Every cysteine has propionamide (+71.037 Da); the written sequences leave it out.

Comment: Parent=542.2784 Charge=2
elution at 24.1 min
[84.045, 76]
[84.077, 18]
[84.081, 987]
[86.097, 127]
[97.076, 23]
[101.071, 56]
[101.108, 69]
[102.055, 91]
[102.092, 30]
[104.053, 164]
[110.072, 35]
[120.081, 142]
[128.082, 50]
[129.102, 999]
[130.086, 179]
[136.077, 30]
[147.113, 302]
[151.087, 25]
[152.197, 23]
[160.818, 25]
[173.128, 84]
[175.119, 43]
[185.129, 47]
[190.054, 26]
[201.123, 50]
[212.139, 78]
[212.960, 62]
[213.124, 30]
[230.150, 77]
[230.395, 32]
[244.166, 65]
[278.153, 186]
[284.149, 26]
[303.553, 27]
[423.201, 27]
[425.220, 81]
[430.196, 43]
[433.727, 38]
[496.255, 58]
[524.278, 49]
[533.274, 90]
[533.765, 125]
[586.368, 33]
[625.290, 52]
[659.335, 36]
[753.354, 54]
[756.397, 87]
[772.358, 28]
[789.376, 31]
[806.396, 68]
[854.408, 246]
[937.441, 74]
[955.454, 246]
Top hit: KTTQEAFMK
Confidence in the match: near certain, 99%
PTMs: none | Explained intensity: 80% | Cleavages seen: 8 of 8 | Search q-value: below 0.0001 | Protein match: Fructose-bisphosphate aldolase B (ALDOB, Q3T0S5) | Protein positions: 322-330 | Taxon: Bos taurus | Precursor neutral mass: 1082.542 Da | Residues whose order the peaks leave open: none
Peak identities: y1-18 = 129.10; imm K-17 = 84.08; y1 = 147.11; y7 = 854.41; y8 = 955.45; y2 = 278.15; y1-17 = 130.09; imm M = 104.05; imm F = 120.08; prec-17(2+) = 533.77; imm E = 102.06; prec-18(2+) = 533.27; y3 = 425.22; b2-18 = 212.14; b2 = 230.15; imm E-18 = 84.05; b8 = 937.44; a1 = 101.11; b7 = 806.40; y4 = 496.26; imm Q = 101.07; y6 = 753.35; y5 = 625.29; b6 = 659.34; b7-17 = 789.38; b2-17 = 213.12

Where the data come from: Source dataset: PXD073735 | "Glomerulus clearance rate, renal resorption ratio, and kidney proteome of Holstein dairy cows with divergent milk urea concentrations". The sample was sourced from Bos taurus. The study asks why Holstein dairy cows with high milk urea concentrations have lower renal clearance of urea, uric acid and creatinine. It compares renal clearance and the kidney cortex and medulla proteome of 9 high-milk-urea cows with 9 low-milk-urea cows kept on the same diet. Experimental condition: strain: German Holstein; material: kidney cortex and medulla; medium: total mixed ration, 15% crude protein. The digest was prepared with trypsin. Measured on Q Exactive HF.